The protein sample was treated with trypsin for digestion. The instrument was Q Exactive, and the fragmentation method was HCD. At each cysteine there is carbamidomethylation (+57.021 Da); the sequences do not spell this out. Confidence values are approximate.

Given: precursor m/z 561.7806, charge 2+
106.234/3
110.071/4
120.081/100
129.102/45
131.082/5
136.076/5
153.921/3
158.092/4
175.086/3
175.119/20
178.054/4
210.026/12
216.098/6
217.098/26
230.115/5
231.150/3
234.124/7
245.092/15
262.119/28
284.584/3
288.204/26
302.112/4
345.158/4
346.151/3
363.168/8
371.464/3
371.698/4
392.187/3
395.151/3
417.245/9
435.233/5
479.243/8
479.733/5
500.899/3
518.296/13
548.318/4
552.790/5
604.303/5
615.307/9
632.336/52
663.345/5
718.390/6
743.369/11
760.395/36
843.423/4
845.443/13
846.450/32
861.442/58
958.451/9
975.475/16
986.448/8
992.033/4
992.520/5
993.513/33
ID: FNTQNTELR
Confidence: very strong
Monoisotopic mass: 1121.5465 Da
Precursor error: +0.1 ppm
Bonds covered: 7 of 8
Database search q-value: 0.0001
Order taken from the database: F1-N2
Annotation: [(120.08, "Imm-F"), (861.44, "y(7)"), (632.34, "y(5)"), (760.40, "y(6)"), (262.12, "b(2)"), (288.20, "y(2)"), (175.12, "y(1)"), (245.09, "b(2)-NH3"), (518.30, "y(4)"), (743.37, "y(6)-NH3"), (615.31, "y(5)-NH3"), (958.45, "y(8)-NH3"), (417.25, "y(3)"), (479.24, "y(8)-H2O^2"), (363.17, "b(3)"), (234.12, "a(2)"), (216.10, "int. NT"), (230.12, "int. TQ"), (479.73, "y(8)-NH3^2"), (371.70, "y(6)-H2O^2"), (345.16, "b(3)-H2O"), (158.09, "y(1)-NH3")]